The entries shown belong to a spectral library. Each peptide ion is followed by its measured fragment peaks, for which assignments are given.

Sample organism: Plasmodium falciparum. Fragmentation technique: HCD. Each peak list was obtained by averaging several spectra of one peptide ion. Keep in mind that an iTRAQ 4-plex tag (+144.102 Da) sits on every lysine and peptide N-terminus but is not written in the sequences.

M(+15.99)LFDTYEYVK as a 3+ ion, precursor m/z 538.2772
110.072  0.086
129.103  0.034
130.050  0.015
130.066  0.019
133.043  0.011
136.076  1.000 (immonium Y)
145.109  0.133 (cleaved tag)
145.114  0.024
159.092  0.052
167.082  0.018
171.077  0.016
173.129  0.018
175.119  0.085
183.113  0.019
183.150  0.013
197.129  0.022
199.181  0.012
200.140  0.016
201.124  0.027
226.119  0.018
228.135  0.016
228.183  0.030
229.119  0.033
229.156  0.032
230.199  0.028
233.129  0.043
235.145  0.054
237.124  0.027 (internal TY-CO)
244.094  0.013
247.109  0.026 (internal TY-H2O)
258.194  0.059
265.119  0.063 (internal TY)
275.104  0.010 (internal YE-H2O)
286.140  0.013
289.214  0.032
291.216  0.693 (y1)
292.146  0.061 (b1)
293.114  0.059 (internal YE)
299.063  0.024
301.201  0.024
348.238  0.105
361.185  0.169
390.285  0.338 (y2)
404.300  0.077
405.231  0.065 (b2)
438.286  0.031
524.305  0.025 (a3)
543.328  0.203
552.300  0.104 (b3)
553.349  0.260 (y3)
603.328  0.099 (b4-CH4SO)
664.382  0.074 (y4-H2O)
667.328  0.170 (b4)
676.382  0.024
682.393  0.101 (y4)
686.367  0.059
703.377  0.038
724.343  0.026
749.366  0.012
750.365  0.151 (b5-H2O)
768.376  0.103 (b5)
780.420  0.030
839.446  0.014
845.458  0.013 (y5)
913.429  0.022 (b6-H2O)
931.432  0.024 (b6)
996.484  0.019 (b7-CH4SO)
1060.483  0.027 (b7)
Assignment confidence: almost certain

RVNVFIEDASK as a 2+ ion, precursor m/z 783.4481
110.071  0.177
136.076  0.100
143.109  0.030
145.108  0.259 (cleaved tag)
175.119  0.072
198.107  0.099
200.111  0.077
214.119  0.028 (internal VN)
215.139  0.053
228.183  0.086
259.189  0.025
284.184  0.086
289.211  0.029
291.215  0.751 (y1)
355.259  0.023
360.236  0.049 (y2-H2O)
378.248  0.505 (y2)
383.253  0.040 (b2-NH3)
388.269  0.057
417.306  0.038
431.274  0.048 (y3-H2O)
449.285  1.000 (y3)
497.296  0.172 (b3-NH3)
514.323  0.060 (b3)
559.311  0.056 (b8^2+)
564.312  0.216 (y4)
568.370  0.063
585.396  0.084 (a4)
596.364  0.159 (b4-NH3)
613.392  0.064 (b4)
675.345  0.039 (y5-H2O)
693.354  0.167 (y5)
711.401  0.051
722.891  0.037
732.464  0.034 (a5)
734.911  0.138
743.433  0.096 (b5-NH3)
760.457  0.108 (b5)
762.438  0.033
766.436  0.071
768.447  0.039
773.945  0.041
774.444  0.256 (precursor-H2O^2+)
774.939  0.577 (precursor-NH3^2+)
806.439  0.105 (y6)
845.552  0.061 (a6)
856.517  0.045 (b6-NH3)
873.544  0.071 (b6)
953.509  0.150 (y7)
974.596  0.055 (a7)
1002.588  0.125 (b7)
1020.610  0.023
1045.630  0.061
1052.577  0.044 (y8)
1100.584  0.049 (b8-NH3)
1117.614  0.664 (b8)
1166.623  0.049 (y9)
1188.655  0.065 (b9)
1247.688  0.056 (y10-H2O)
1265.687  0.088 (y10)
1275.687  0.065 (b10)
1293.696  0.234
1404.767  0.077
1421.796  0.365
Assignment confidence: almost certain

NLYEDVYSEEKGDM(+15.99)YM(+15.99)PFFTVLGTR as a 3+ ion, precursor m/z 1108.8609
110.071  0.266
122.080  0.066
127.086  0.108
127.317  0.047
129.102  0.100
135.054  0.051
136.075  0.419 (immonium Y)
141.065  0.072
143.650  0.068
143.713  0.061
145.108  0.473 (cleaved tag)
145.114  0.076
153.999  0.057
156.473  0.061
158.091  0.068 (y1-NH3)
169.133  0.071
175.119  0.619 (y1)
184.883  0.061
185.092  0.063
187.766  0.064
197.128  0.084
212.102  0.079
217.081  0.067 (internal SE)
217.133  0.112
226.119  0.101
227.102  0.068
227.176  0.077
228.133  0.139
228.180  0.095
235.928  0.075
236.539  0.082
237.724  0.066
243.108  0.094
250.177  0.137
259.152  1.000 (b1)
291.214  0.535
295.111  0.100
296.128  0.077
301.141  0.102
319.069  0.091
333.188  0.134 (y3)
342.176  0.100
344.242  0.141 (a2)
372.234  0.559 (b2)
388.266  0.146
405.254  0.087
425.766  0.091
425.797  0.115
445.252  0.101 (internal KGD)
446.272  0.266 (y4)
480.714  0.099
486.651  0.082
507.305  0.119 (a3)
535.299  0.271 (b3)
545.340  0.106 (y5)
574.294  0.139 (internal EKGD)
646.383  0.112 (y6)
664.342  0.167 (b4)
680.000  0.096
690.843  0.095
779.365  0.642 (b5)
793.453  0.093 (y7)
878.431  0.117 (b6)
880.443  0.108
906.476  0.117
915.934  0.309 (b13^2+)
924.927  0.113
1035.556  0.153
1037.578  0.750 (y9)
1084.478  0.092
1127.305  0.086
1160.576  0.118
1284.670  0.097
1366.706  0.144
1527.233  0.096
1539.759  0.123
Assignment confidence: almost certain